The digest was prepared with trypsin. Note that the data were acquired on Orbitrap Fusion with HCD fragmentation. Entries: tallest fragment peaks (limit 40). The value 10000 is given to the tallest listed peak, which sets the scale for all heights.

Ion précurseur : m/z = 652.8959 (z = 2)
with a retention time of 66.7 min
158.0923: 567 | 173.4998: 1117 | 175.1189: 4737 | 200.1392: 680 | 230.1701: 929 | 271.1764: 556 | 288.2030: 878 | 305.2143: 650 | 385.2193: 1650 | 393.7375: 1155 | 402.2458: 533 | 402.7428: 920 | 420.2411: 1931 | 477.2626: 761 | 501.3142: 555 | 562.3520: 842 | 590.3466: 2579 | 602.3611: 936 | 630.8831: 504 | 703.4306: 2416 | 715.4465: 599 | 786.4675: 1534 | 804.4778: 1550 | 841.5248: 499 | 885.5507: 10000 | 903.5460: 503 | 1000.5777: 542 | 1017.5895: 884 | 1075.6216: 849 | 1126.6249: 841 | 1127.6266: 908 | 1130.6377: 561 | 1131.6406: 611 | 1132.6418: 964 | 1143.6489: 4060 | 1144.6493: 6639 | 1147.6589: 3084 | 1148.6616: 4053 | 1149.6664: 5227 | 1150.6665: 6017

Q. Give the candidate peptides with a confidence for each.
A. (+304.21)-DGLLTVNLR, almost certain, 99%

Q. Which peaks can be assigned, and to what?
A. y1-NH3 (158.0923), y1 (175.1189), y2-NH3 (271.1764), y2 (288.2030), cleaved tag (305.2143), y3-NH3 (385.2193), y3 (402.2458), b1 (420.2411), b2 (477.2626), y4 (501.3142), a3 (562.3520), b3 (590.3466), y5 (602.3611), b4 (703.4306), y6 (715.4465), b5-H2O (786.4675), b5 (804.4778), y8 (885.5507), b6 (903.5460), b7 (1017.5895)